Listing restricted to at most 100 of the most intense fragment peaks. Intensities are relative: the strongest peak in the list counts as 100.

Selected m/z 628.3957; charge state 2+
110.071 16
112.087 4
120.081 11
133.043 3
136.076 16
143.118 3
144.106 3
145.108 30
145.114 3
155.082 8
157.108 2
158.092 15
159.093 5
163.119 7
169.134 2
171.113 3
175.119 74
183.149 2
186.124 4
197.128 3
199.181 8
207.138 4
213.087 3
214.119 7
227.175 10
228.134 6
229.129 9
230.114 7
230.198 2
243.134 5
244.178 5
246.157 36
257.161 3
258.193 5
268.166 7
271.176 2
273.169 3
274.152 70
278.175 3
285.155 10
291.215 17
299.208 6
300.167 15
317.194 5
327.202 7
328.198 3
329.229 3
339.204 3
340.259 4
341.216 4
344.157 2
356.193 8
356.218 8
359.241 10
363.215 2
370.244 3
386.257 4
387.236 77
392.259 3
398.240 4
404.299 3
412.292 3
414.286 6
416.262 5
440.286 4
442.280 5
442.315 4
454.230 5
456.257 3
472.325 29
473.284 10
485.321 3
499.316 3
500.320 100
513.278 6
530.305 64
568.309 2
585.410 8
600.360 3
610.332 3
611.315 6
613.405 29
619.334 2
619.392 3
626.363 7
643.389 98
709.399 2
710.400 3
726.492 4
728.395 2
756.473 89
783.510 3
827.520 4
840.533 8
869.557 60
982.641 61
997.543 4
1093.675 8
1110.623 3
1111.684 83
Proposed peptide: (+144.10)-ELLIIGGVAAR 99%
Modifications: an iTRAQ 4-plex tag on the N-terminus
Molecular formula: C54[13C]3H102N15[15N]O15
Calculated monoisotopic mass: 1254.7782 Da
Matched intensity: 73%
Bonds covered: 10 of 10
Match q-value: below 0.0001
Taxon: Mus musculus
Observed mass: 1254.777 Da
Peak assignments: immonium R-NH3 112.087; IG-CO internal 143.118; cleaved tag 145.108; y_1-H2O 157.108; y_1-NH3 158.092; IG internal 171.113; y_1 175.119; LL-CO internal 199.181; GGV internal 214.119; LL internal 227.175; IGG internal 228.134; y_2-NH3 229.129; y_2 246.157; b_1 274.152; GGVA internal 285.155; y_3-NH3 300.167; y_3 317.194; IGGV internal 327.202; LLI internal 340.259; IIGG internal 341.216; a_2 359.241; b_2 387.236; y_4 416.262; y_5-NH3 456.257; a_3 472.325; y_5 473.284; b_3 500.320; y_6-NH3 513.278; y_6 530.305; a_4 585.410; b_4 613.405; precursor-H2O^2+ 619.392; y_7-NH3 626.363; y_7 643.389; b_5 726.492; y_8 756.473; b_6 783.510; b_7 840.533; y_9 869.557; y_10 982.641

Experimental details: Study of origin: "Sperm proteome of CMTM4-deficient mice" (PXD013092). Derived from Mus musculus. The sample: material: sperm; itraq mix: Cmtm4 knockout and wild type. Digest: trypsin. These spectra were measured on Q Exactive.